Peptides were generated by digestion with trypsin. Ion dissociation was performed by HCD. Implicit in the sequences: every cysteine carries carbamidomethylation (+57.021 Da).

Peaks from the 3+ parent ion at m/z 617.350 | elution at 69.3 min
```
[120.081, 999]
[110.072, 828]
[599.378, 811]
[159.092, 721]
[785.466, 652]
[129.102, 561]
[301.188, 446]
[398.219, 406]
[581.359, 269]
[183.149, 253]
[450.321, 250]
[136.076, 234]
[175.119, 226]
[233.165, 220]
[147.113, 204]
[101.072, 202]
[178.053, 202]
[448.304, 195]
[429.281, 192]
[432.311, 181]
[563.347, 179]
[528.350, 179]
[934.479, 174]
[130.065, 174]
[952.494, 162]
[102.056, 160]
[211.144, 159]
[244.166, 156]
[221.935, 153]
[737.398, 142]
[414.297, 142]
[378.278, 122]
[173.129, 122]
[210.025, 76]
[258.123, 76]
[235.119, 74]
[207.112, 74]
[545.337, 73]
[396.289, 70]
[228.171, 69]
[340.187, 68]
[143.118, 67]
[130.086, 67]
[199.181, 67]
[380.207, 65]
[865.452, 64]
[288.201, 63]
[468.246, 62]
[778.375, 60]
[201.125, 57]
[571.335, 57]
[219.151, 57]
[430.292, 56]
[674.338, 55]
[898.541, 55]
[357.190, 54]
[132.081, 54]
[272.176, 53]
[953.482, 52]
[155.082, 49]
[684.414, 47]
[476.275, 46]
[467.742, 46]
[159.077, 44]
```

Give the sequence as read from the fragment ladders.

Converting the precursor at m/z 617.350 (3+) to neutral mass gives 1849.028 Da.

y series from the C-terminal end, starting value H2O + H+ (19.018):
y1 147.113: +128.095 = K
y2 244.166: +97.053 = P
y3 301.188: +57.022 = G
y4 429.281: +128.093 = K
y5 528.350: +99.069 = V
y6 599.378: +71.028 = A
y7 785.466: +186.088 = W
y8 898.541: +113.075 = L/I
Remaining mass between the last y ion and MH+: 951.49 = an unassigned stretch

b series (read from the N-terminus; start 1.007, a proton):
b? 398.219: +397.212 = an unassigned stretch
b? 737.398: +339.179 = an unassigned stretch
b? 865.452: +128.054 = Q
b? 952.494: +87.042 = S

Together the steps give [397.212 Da][339.179 Da]QSLWAVKGPK, with each open stretch written as its mass. L is written for L/I.

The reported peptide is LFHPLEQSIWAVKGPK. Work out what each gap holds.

397.212 Da is LFH, whose residues add up to 397.211.
339.179 Da is PLE, whose residues add up to 339.179.
Calculated mass 1849.025 Da; observed 1849.028 Da.

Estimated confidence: near certain
Fragment annotation:
* 147.113 = y1
* 244.166 = y2
* 301.188 = y3
* 429.281 = y4
* 528.350 = y5
* 599.378 = y6
* 785.466 = y7
* 898.541 = y8
* 398.219 = b3
* 737.398 = b6
* 865.452 = b7
* 952.494 = b8
* 129.102 = y1-H2O
* 130.086 = y1-NH3
* 380.207 = b3-H2O
* 934.479 = b8-H2O
* 467.742 = b8-H2O++
* 233.165 = a2
* 155.082 = internal GP
* 173.129 = internal SI-CO
* 183.149 = internal PL-CO
* 201.125 = internal SI
* 211.144 = internal PL
* 228.171 = internal VK
* 235.119 = internal HP
* 258.123 = internal WA
* 340.187 = internal PLE
* 357.190 = internal WAV
* 468.246 = internal PLEQ
* 101.072 = immonium Q
* 102.056 = immonium E
* 110.072 = immonium H
* 120.081 = immonium F
* 159.092 = immonium W